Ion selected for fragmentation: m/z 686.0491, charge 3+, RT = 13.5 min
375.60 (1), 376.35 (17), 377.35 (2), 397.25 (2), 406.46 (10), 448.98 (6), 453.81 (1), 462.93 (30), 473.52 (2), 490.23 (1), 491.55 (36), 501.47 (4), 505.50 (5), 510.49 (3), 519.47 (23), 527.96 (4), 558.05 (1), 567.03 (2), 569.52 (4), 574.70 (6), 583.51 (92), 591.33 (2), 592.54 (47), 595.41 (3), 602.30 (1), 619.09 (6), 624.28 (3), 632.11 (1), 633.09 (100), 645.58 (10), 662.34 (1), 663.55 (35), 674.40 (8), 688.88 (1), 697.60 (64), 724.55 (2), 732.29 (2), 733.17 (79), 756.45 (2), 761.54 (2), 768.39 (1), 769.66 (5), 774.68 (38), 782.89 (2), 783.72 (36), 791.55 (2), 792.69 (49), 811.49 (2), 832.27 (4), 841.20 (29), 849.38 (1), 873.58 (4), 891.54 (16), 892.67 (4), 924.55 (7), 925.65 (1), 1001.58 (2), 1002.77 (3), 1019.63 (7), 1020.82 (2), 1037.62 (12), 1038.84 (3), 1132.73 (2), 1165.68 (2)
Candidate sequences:
1) (tmt)-EVHSEIIQVEATDK(tmt): very high
Mods: a TMT 6/10/11-plex tag on the N-terminus and a TMT 6/10/11-plex tag on K14
Elemental formula: C84[13C]8H152N20[15N]2O30
Calculated monoisotopic mass: 2055.1254 Da
Precursor mass error: +0.0 ppm
Share of listed intensity explained: 87%
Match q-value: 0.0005
Source protein: Protocadherin Fat 1 (FAT1, Q14517)
Position in protein: 836-849
Residues whose order the peaks leave open: E1-H3, S4-E5
Assignments:
375.60 1 unknown
376.35 17 y1
377.35 2 y1 M+1
397.25 2 unknown
406.46 10 b5(2+)
448.98 6 unknown
453.81 1 unknown
462.93 30 b6(2+)
473.52 2 unknown
490.23 1 unknown
491.55 36 y2
501.47 4 unknown
505.50 5 unknown
510.49 3 unknown
519.47 23 b7(2+)
527.96 4 unknown
558.05 1 unknown
567.03 2 unknown
569.52 4 unknown
574.70 6 unknown
583.51 92 b8(2+)
591.33 2 unknown
592.54 47 y3
595.41 3 b3
602.30 1 unknown
619.09 6 unknown
624.28 3 unknown
632.11 1 unknown
633.09 100 b9(2+)
645.58 10 y4-18
662.34 1 unknown
663.55 35 y4
674.40 8 unknown
688.88 1 unknown
697.60 64 b10(2+)
724.55 2 unknown
732.29 2 unknown
733.17 79 b11(2+)
756.45 2 unknown
761.54 2 unknown
768.39 1 unknown
769.66 5 unknown
774.68 38 b12-18(2+)
782.89 2 unknown
783.72 36 b12(2+)
791.55 2 unknown
792.69 49 y5
811.49 2 b5
832.27 4 unknown
841.20 29 b13(2+)
849.38 1 unknown
873.58 4 y6-18
891.54 16 y6
892.67 4 y6 M+1
924.55 7 b6
925.65 1 b6 M+1
1001.58 2 y7-18
1002.77 3 unknown
1019.63 7 unknown
1020.82 2 unknown
1037.62 12 b7
1038.84 3 unknown
1132.73 2 y8
1165.68 2 b8

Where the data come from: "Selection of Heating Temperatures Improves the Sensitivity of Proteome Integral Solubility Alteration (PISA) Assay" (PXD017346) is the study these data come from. The origin of the sample is Homo sapiens. Experimental condition: material: cell line lysate. enzyme=trypsin. Peptides were fragmented with CID and the spectra were recorded on Orbitrap Fusion. Expect fragment mass errors of up to 0.5 m/z.